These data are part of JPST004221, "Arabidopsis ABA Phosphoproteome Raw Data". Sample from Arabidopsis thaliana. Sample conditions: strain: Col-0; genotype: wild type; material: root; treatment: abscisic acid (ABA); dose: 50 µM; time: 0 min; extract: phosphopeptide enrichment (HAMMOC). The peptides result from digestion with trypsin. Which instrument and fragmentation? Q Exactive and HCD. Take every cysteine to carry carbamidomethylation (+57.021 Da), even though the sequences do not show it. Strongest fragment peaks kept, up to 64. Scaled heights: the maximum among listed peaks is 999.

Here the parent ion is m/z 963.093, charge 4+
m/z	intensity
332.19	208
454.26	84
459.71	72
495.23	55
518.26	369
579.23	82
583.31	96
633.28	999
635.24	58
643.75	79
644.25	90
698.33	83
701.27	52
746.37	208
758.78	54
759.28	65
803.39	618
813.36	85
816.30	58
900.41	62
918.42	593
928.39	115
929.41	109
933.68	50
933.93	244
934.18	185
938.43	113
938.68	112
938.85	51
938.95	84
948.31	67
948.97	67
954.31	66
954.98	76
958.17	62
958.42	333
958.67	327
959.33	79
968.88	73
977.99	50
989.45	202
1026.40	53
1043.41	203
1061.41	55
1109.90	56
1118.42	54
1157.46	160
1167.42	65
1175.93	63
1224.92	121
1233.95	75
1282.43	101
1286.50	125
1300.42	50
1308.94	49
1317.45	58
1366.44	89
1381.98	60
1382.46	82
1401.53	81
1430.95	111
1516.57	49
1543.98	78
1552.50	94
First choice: KPEVEDDDDNEDDDS(ph)DDDDKDDDEADGLDGEAGGK 0.99
PTMs: phosphorylation on S15 | Formula: C144H214N39O83P | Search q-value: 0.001 | Protein: Nascent polypeptide-associated complex subunit alpha-like protein 1 (At3g12390, Q9LHG9) | Taxon: Arabidopsis thaliana | Neutral mass: 3848.343 Da | Residues the ladder does not order: K1-V4, D17-D22, G30-E31, A32-K35
Fragment matches: 332.19 = y_4; 518.26 = y_6; 633.28 = y_7; 746.37 = y_8; 803.39 = y_9; 918.42 = y_10; 459.71 = y_10++; 989.45 = y_11; 495.23 = y_11++; 968.88 = y_19++; 1026.40 = y_20++; 1109.90 = y_21++; 1167.42 = y_22++; 1224.92 = y_23++; 1282.43 = y_24++; 454.26 = b_4; 583.31 = b_5; 698.33 = b_6; 813.36 = b_7; 928.39 = b_8; 1043.41 = b_9; 1157.46 = b_10; 579.23 = b_10++; 1286.50 = b_11; 643.75 = b_11++; 1401.53 = b_12; 701.27 = b_12++; 1516.57 = b_13; 758.78 = b_13++; 816.30 = b_14++; 1308.94 = b_22++; 1366.44 = b_23++; 1430.95 = b_24++; 954.31 = b_24+++; 977.99 = b_25+++; 1552.50 = b_27++; 900.41 = y_10-H2O; 1118.42 = y_22-H3PO4++; 1175.93 = y_23-H3PO4++; 635.24 = b_11-NH3++; 948.31 = b_16-H2O++; 1300.42 = b_22-NH3++; 1317.45 = b_23-H3PO4++; 1381.98 = b_24-H3PO4++; 1543.98 = b_27-NH3++; 644.25 = b_11++ 13C; 759.28 = b_13++ 13C